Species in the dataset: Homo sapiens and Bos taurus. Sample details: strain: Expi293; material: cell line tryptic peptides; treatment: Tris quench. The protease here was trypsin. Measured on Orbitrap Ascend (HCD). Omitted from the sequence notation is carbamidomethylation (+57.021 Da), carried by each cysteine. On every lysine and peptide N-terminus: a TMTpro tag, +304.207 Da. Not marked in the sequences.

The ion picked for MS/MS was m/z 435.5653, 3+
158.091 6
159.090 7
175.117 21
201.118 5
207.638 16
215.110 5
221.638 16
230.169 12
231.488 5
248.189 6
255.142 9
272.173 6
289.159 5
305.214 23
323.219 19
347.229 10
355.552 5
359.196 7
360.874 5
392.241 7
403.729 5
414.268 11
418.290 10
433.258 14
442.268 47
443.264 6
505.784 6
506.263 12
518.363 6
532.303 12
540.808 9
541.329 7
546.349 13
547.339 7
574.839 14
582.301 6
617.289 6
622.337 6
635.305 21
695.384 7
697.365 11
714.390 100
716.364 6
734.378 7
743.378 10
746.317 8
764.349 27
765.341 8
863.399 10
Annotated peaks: 175.117 is y_1 +R, 359.196 is y_3 +SP, 506.263 is y_4 +F, 635.305 is y_5 +E, 764.349 is y_6 +E, 442.268 is b_1 +H, 221.638 is b_1 2+, 158.091 is y_1-NH3, 255.142 is y_2-NH3
Candidates: {"HVEEFSPR": "very strong"}
PTMs: only the fixed ones; Calculated mass: 1303.6845 Da; Backbone bonds with an ion: 6 of 7; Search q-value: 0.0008; Observed mass: 1303.674 Da; Stretches of unproven order: S6-P7